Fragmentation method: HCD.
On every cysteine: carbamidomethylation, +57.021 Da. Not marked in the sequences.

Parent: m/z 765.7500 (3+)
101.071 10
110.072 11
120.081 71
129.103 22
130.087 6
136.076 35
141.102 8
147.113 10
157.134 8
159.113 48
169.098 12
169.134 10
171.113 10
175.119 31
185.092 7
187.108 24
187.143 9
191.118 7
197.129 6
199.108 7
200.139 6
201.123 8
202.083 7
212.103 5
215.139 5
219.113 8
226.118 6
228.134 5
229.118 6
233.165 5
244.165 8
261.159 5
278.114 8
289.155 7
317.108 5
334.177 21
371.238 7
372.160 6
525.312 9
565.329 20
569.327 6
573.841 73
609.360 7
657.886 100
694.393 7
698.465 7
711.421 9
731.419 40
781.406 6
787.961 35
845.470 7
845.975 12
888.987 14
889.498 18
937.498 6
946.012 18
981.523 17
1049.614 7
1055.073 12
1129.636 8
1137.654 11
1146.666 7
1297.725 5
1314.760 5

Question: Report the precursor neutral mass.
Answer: In daltons, 2294.228, from (m/z − 1.00728) × 3.

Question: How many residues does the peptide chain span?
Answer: The peptide has 21 residues.

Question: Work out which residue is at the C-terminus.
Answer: R (arginine).

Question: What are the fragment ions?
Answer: 101.071: Imm-Q, 120.081: Imm-F, 159.113: a2, 169.098: b2-H2O, 169.134: int. PV-CO, 175.119: y1, 185.092: int. PS, 187.108: b2, 191.118: int. FA-CO, 197.129: int. PV, 201.123: int. DL-CO, 202.083: int. NS, 219.113: int. FA, 226.118: int. PQ, 229.118: int. DL, 233.165: int. LF-CO, 261.159: int. LF, 317.108: int. NSD, 334.177: b3, 371.238: y3, 525.312: y9 2+, 565.329: y10-NH3 2+, 573.841: y10 2+, 609.360: y11 2+, 657.886: y12 2+, 694.393: y6-NH3, 711.421: y6, 731.419: y13 2+, 787.961: y14 2+, 845.470: y15 2+, 845.975: y15 2+ M+1, 888.987: y16 2+, 937.498: y17-NH3 2+, 946.012: y17 2+, 981.523: y18 2+, 1049.614: y9, 1055.073: y19 2+, 1129.636: y10-NH3, 1146.666: y10, 1297.725: y12-NH3, 1314.760: y12

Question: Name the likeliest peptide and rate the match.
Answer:
1. SVFANSDLFPAPPQIPSRPVR (99%)